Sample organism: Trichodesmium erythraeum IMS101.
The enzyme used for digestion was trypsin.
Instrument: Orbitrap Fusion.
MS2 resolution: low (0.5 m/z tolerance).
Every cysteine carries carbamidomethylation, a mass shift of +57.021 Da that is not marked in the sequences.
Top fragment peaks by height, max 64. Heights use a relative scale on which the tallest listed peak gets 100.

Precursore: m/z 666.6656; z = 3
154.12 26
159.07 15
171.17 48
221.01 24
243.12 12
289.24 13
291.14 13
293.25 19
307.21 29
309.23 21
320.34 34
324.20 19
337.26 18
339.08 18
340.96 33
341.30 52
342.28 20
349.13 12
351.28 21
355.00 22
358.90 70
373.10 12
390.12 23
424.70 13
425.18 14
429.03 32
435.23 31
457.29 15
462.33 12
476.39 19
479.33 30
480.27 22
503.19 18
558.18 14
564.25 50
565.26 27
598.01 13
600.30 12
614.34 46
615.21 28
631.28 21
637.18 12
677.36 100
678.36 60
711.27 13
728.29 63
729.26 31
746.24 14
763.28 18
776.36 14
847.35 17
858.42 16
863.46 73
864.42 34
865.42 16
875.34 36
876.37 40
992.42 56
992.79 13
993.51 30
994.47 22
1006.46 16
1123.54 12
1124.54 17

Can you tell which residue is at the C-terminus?
Arginine (R).

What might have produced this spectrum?
IPSGMQNFMESVLEFIR
Confidence in the match: 0.99

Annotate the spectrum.
435.23 y3 | 564.25 y4 | 677.36 y5 | 776.36 y6 | 863.46 y7 | 992.42 y8 | 1123.54 y9 | 614.34 b6 | 728.29 b7 | 875.34 b8 | 1006.46 b9 | 711.27 b7-NH3 | 729.26 b7 M+1 | 864.42 y7 M+1

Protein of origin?
ATP synthase subunit a (atpB, Q112Z1), residues 60 to 76.

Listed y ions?
y3, y4, y5, y6, y7, y8 and y9.